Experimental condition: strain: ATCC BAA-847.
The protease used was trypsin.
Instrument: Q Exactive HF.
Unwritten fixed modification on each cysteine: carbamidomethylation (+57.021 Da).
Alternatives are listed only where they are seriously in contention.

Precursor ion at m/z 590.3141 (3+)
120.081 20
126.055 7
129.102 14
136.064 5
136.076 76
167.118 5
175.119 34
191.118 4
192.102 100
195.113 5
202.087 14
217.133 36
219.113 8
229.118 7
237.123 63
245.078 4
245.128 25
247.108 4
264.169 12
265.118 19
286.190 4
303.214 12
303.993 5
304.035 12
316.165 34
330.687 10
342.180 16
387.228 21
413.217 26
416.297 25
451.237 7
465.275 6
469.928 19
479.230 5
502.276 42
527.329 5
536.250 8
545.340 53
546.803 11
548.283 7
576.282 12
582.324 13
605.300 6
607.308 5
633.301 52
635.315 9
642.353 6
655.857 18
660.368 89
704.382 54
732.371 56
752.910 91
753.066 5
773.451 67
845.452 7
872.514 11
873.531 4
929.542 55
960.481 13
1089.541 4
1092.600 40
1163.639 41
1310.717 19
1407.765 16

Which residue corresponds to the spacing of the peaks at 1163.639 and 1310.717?
Difference 147.078, in line with phenylalanine (F) (residue mass 147.068).

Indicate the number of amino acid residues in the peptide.
A total of 15 residues.

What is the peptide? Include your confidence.
YTPPFAYGVLDELKR
Confidence: secure

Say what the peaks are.
120.081 -> imm. F, 136.076 -> imm. Y, 167.118 -> int. PP-CO, 175.119 -> y1, 191.118 -> int. FA-CO, 195.113 -> int. PP, 217.133 -> int. PF-CO, 219.113 -> int. FA, 229.118 -> int. LD, 237.123 -> a2, 245.078 -> int. DE, 245.128 -> int. PF, 247.108 -> b2-H2O, 264.169 -> y4-H2O 2+, 265.118 -> b2, 286.190 -> y2-NH3, 303.214 -> y2, 316.165 -> int. PFA, 330.687 -> y5 2+, 342.180 -> int. PPF, 387.228 -> y6 2+, 413.217 -> int. PPFA, 416.297 -> y3, 465.275 -> y8 2+, 469.928 -> y12 3+, 479.230 -> int. PFAY, 502.276 -> y13 3+, 527.329 -> y4-H2O, 536.250 -> int. PFAYG, 545.340 -> y4, 546.803 -> y9 2+, 576.282 -> int. PPFAY, 582.324 -> y10 2+, 633.301 -> int. PPFAYG, 635.315 -> int. PFAYGV, 642.353 -> y5-H2O, 655.857 -> y11 2+, 660.368 -> y5, 704.382 -> y12 2+, 752.910 -> y13 2+, 773.451 -> y6, 872.514 -> y7, 929.542 -> y8, 1092.600 -> y9, 1163.639 -> y10, 1310.717 -> y11, 1407.765 -> y12